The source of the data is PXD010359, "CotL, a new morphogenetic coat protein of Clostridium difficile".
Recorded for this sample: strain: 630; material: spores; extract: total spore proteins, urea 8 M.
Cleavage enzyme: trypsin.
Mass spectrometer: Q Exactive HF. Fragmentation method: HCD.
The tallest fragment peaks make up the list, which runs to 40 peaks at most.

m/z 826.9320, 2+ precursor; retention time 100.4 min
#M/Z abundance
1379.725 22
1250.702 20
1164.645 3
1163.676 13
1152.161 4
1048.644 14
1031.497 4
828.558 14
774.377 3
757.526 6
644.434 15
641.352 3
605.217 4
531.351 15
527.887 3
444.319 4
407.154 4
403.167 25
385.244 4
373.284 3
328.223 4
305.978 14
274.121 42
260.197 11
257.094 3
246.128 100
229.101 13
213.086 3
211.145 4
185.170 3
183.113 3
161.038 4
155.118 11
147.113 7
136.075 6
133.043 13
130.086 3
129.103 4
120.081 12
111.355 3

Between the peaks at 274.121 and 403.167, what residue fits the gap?
The spacing comes out at 129.046. That corresponds to glutamate (E), residue mass 129.043.

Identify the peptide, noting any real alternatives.
C(cam)LESDGYAIISAILK (near certain)

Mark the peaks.
mz,ion
246.128,a2
274.121,b2
403.167,b3
1379.725,y13
1250.702,y12
644.434,y6
531.351,y5
1048.644,y10
828.558,y8
1163.676,y11
133.043,a1
260.197,y2
147.113,y1
757.526,y7
136.075,Y immonium
129.103,y1-H2O
444.319,y4
605.217,b5
385.244,internal AIIS
407.154,internal DGYA
130.086,y1-NH3
373.284,y3

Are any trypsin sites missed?
None.

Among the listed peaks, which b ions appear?
b2, b3 and b5.